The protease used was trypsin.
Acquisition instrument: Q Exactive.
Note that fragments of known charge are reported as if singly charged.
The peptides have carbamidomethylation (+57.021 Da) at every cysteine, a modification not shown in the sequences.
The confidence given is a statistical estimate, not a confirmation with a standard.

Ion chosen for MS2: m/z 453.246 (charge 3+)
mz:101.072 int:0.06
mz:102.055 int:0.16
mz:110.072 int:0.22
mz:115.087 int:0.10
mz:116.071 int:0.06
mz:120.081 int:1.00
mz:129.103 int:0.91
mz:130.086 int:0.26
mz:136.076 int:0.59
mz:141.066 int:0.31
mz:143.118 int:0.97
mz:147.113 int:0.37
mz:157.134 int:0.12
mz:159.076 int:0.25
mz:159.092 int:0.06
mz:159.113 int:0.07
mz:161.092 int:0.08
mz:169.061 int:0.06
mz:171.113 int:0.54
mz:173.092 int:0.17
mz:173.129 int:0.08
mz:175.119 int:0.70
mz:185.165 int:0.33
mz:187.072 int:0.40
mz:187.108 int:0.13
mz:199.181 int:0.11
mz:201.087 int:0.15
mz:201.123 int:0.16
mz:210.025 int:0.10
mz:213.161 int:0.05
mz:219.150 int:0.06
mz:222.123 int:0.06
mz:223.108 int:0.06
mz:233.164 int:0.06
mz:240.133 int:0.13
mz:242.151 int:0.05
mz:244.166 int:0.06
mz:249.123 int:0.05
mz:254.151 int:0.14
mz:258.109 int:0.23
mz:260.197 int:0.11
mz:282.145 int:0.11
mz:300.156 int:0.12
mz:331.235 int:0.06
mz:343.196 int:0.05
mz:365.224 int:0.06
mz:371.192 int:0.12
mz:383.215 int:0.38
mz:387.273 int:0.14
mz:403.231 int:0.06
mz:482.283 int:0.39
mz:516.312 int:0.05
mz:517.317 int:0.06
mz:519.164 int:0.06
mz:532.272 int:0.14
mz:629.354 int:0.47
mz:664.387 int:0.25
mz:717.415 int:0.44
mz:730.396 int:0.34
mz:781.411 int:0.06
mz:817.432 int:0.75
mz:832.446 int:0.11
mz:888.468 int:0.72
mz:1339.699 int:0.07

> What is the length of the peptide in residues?
The peptide is 13 residues long.

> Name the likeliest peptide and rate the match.
* VAEGIASTFVAHR: 0.99

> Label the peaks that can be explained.
  102.055 imm. E
  110.072 imm. H
  120.081 imm. F
  141.066 int(AS-H2O)
  143.118 a2
  159.076 int(AS)
  169.061 int(EG-H2O)
  171.113 b2
  173.092 int(AE-CO)
  175.119 y1
  187.072 int(EG)
  201.087 int(AE)
  242.151 int(GIA)
  249.123 int(TF)
  258.109 int(AEG)
  282.145 b3-H2O
  300.156 b3
  371.192 int(AEGI)
  383.215 y3
  482.283 y4
  629.354 y5
  730.396 y6
  817.432 y7
  888.468 y8

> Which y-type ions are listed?
y1, y3, y4, y5, y6, y7 and y8.

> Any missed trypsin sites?
No missed cleavages.

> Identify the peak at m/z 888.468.
That peak, m/z 888.468, is y8: the last 8 residues (ASTFVAHR), charge 1+.

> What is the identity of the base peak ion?
m/z 120.081 represents imm. F, namely the immonium ion of phenylalanine.